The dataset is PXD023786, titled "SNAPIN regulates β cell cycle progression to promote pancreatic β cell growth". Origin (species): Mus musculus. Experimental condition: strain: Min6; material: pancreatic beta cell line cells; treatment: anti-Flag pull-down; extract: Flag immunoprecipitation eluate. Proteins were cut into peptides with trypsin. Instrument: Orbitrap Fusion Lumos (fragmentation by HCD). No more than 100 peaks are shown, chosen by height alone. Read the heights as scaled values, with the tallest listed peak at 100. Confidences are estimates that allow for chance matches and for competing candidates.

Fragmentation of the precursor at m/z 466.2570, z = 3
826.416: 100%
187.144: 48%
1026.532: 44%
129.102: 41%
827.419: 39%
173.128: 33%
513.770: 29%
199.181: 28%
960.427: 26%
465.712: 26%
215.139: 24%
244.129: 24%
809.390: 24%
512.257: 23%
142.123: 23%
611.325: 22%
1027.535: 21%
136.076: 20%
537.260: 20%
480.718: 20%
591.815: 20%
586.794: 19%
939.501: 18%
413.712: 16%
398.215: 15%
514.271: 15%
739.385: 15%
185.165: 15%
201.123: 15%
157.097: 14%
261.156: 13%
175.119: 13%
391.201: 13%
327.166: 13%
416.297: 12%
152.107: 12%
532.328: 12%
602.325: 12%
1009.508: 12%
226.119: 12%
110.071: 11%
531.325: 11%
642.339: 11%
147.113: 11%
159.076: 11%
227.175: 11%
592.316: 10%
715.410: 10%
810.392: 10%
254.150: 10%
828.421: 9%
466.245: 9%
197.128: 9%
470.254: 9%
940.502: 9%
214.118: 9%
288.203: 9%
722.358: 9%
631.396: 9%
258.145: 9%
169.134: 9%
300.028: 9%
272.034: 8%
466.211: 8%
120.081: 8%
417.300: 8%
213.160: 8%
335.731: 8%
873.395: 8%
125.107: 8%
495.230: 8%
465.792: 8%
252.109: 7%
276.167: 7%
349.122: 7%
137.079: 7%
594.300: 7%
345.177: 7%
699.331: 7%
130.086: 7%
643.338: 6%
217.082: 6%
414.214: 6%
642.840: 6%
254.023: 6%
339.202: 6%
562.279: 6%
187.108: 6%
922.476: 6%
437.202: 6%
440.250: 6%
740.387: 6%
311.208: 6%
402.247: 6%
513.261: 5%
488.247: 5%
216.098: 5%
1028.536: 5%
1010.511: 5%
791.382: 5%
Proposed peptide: LTGVSISQVNHNK
Match probability: 99%
Formula: C59H101N19O20
Monoisotopic mass: 1395.7470 Da
Precursor mass error: +1.5 ppm
Share of listed intensity explained: 62%
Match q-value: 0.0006
Source protein: Flotillin-1 (Flot1, O08917)
Protein positions: 411-423
Measured neutral mass: 1395.749 Da
Residues the ladder does not order: G3-V4
Fragment annotation:
mz,ion
826.42,y7+
187.14,a2+
1026.53,y9+
129.10,y1-H2O+
827.42,y7+ isotope
173.13,internal SI-CO
513.77,y9++
215.14,b2+
244.13,y2-NH3+
809.39,y7-NH3+
512.26,y4+
611.33,y5+
1027.54,y9+ isotope
591.82,y11++
939.50,y8+
413.71,y7++
398.22,y3+
514.27,y9++ isotope
739.39,y6+
201.12,internal SI
157.10,internal GV
261.16,y2+
1009.51,y9-NH3+
110.07,imm H
642.34,y12++
147.11,y1+
159.08,internal TG
592.32,y11++ isotope
810.39,y7-NH3+ isotope
254.15,b3-H2O+
828.42,y7+ 2nd isotope
197.13,b2-H2O+
470.25,y8++
940.50,y8+ isotope
214.12,internal VN
722.36,y6-NH3+
258.15,internal TGV
495.23,y4-NH3+
252.11,internal NH
594.30,y5-NH3+
345.18,internal TGVS
130.09,y1-NH3+
643.34,y12++ 2nd isotope
414.21,y7++ isotope
642.84,y12++ isotope
187.11,internal VS
922.48,y8-NH3+
440.25,b5-H2O+
740.39,y6+ isotope
513.26,y4+ isotope
216.10,internal SQ
1028.54,y9+ 2nd isotope
1010.51,y9-NH3+ isotope